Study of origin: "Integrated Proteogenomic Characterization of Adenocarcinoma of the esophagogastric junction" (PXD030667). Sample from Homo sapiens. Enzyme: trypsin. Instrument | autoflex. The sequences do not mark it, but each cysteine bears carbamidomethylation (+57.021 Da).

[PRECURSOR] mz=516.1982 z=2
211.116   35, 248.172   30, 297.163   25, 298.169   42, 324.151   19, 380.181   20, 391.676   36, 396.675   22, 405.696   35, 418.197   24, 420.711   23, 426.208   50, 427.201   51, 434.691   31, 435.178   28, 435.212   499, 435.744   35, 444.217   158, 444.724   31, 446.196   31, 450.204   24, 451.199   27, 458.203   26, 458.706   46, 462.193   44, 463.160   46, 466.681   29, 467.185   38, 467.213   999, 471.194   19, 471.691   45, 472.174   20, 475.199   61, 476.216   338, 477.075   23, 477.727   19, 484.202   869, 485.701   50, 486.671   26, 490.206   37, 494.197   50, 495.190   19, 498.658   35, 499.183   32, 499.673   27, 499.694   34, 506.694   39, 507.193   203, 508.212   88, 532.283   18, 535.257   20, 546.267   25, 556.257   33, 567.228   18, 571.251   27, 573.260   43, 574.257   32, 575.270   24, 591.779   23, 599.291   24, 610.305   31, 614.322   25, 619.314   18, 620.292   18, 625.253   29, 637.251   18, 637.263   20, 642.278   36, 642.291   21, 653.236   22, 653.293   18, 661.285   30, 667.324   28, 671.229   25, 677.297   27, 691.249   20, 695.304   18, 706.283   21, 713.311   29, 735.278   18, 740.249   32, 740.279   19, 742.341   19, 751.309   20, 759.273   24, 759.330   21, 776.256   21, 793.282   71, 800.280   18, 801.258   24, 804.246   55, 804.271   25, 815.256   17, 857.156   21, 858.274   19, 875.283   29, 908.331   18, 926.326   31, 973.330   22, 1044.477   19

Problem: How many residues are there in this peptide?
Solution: Residues: 8.

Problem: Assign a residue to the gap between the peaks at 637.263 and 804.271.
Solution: The step is 167.008; serine (S) with phosphorylation has residue mass 166.998 and matches it.

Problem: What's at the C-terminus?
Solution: Arginine (R).

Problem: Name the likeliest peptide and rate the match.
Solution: ARS[Phospho]EEM[Oxidation]GR [95%]

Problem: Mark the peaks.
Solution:
  211.116 b2-NH3+
  297.163 b3-H3PO4+
  426.208 b4-H3PO4+
  444.217 y4-CH4SO+
  467.213 prec-H3PO4++
  472.174 y7-NH3++
  484.202 prec-CH4SO++
  490.206 y4-H2O+
  507.193 prec-H2O++
  508.212 y4+
  573.260 y5-CH4SO+
  637.263 y5+
  653.236 b5+
  706.283 y6-H3PO4+
  804.271 y6+

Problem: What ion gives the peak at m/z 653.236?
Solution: m/z 653.236 represents b5+, namely the first 5 residues (ARSEE), charge 1+.